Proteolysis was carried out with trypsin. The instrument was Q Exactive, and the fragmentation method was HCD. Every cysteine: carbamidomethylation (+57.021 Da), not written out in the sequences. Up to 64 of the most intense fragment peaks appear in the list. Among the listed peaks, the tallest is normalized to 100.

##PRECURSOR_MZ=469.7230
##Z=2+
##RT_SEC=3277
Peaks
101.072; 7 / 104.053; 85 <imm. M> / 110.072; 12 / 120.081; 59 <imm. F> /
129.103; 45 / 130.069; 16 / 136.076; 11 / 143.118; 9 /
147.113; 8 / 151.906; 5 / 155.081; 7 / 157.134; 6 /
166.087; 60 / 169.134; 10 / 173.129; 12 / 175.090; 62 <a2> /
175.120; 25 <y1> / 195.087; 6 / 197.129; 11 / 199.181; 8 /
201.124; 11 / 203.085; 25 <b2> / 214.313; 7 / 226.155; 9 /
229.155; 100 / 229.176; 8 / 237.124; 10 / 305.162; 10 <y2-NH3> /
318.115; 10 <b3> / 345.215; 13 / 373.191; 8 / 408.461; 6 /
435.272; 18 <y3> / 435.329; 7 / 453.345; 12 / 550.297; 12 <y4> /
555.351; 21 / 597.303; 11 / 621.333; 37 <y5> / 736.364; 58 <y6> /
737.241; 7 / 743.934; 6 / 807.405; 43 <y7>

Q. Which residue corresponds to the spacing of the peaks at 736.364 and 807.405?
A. Here the gap is 71.041, a match for alanine (A) with its residue mass of 71.037.

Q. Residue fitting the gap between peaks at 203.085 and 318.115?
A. The distance between the peaks is 115.030, which fits the residue mass of aspartate (D), 115.027.

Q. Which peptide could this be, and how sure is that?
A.
1. MADADLFR, probability 0.99